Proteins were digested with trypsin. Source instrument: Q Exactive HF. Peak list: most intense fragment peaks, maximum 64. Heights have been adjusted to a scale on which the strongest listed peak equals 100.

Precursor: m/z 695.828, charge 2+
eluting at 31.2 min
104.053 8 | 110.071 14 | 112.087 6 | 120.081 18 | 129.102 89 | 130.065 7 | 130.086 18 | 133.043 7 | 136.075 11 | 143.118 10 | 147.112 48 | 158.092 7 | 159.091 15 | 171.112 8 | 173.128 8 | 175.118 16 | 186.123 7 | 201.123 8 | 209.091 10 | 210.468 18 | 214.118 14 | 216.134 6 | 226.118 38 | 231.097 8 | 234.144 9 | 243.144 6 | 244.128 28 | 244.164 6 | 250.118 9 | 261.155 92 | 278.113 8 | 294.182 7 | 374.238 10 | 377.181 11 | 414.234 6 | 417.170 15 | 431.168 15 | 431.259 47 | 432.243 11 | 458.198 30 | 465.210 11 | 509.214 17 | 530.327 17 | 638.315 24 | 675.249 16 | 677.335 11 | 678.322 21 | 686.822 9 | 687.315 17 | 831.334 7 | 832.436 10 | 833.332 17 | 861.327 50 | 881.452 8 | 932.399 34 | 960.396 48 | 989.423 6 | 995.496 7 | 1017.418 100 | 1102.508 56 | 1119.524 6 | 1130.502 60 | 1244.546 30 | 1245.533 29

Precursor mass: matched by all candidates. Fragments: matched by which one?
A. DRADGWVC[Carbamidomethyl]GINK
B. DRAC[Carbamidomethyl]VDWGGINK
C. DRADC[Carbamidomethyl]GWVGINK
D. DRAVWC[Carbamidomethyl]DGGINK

Candidate C.

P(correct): 99%
Fragment annotation: 147.112 [y1], 261.155 [y2], 374.238 [y3], 431.259 [y4], 530.327 [y5], 1119.524 [y10], 638.315 [y11²⁺], 458.198 [b4], 675.249 [b6], 861.327 [b7], 431.168 [b7²⁺], 960.396 [b8], 1017.418 [b9], 509.214 [b9²⁺], 1130.502 [b10], 1244.546 [b11], 129.102 [y1-H2O], 130.086 [y1-NH3], 243.144 [y2-H2O], 244.128 [y2-NH3], 414.234 [y4-NH3], 833.332 [a7], 932.399 [a8], 989.423 [a9], 1102.508 [a10], 686.822 [p-H2O²⁺], 687.315 [p-NH3²⁺], 143.118 [internal GI-CO], 171.112 [internal GI], 112.087 [R-NH3 immonium], 133.043 [C(cam) immonium], 159.091 [W immonium]